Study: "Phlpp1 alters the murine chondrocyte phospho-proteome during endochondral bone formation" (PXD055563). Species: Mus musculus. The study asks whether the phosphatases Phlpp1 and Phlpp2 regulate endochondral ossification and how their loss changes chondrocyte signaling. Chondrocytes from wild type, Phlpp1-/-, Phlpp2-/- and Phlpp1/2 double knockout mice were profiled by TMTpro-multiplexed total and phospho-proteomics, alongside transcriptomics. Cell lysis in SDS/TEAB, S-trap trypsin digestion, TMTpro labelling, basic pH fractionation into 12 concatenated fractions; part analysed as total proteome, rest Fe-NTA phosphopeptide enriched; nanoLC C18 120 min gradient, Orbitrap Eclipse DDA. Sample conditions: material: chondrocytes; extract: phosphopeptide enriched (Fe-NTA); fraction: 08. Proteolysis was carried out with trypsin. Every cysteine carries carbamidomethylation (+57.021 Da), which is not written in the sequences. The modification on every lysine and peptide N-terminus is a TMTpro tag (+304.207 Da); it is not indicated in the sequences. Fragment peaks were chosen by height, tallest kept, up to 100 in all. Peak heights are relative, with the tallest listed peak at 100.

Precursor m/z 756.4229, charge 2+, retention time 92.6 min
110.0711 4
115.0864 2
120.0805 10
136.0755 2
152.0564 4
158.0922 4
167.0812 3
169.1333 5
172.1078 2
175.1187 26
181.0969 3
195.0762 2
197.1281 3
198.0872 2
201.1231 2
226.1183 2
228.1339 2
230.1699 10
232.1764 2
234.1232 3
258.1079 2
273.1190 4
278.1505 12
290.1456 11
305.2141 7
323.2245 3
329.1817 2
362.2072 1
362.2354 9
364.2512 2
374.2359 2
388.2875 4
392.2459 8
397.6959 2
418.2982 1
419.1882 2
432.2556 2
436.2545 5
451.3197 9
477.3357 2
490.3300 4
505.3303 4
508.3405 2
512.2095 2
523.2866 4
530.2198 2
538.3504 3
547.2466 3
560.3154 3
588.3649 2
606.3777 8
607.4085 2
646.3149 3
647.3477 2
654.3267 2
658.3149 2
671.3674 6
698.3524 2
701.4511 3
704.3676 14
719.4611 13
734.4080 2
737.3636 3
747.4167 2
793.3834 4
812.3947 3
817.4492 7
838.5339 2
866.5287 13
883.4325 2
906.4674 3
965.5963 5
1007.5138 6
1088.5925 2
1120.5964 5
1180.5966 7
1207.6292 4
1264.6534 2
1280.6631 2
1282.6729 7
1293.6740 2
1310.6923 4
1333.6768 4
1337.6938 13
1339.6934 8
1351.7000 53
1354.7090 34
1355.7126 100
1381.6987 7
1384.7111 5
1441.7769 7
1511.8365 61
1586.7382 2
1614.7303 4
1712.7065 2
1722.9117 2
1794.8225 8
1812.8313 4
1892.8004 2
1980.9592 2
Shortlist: {"SITLFVQEDR": "99%"}
Mods: only the fixed ones
Formula: C61[13C]7H111N15[15N]2O21
Error: -0.2 ppm
Observed mass: 1510.831 Da
Order not fixed by the main ion series: none
Identified fragments:
Imm-F	120.0805
y1-NH3	158.0922
y1	175.1187
y2-NH3	273.1190
y2	290.1456
cleaved tag	305.2141
TLF internal	362.2072
a1	364.2512
b1	392.2459
y3	419.1882
a2	477.3357
b2	505.3303
y4-NH3	530.2198
y4	547.2466
b3-H2O	588.3649
b3	606.3777
y5	646.3149
b4-H2O	701.4511
b4	719.4611
precursor-H2O++	747.4167
y6	793.3834
a5	838.5339
b5	866.5287
y7	906.4674
b6	965.5963
y8	1007.5138
y9	1120.5964
precursor	1511.8365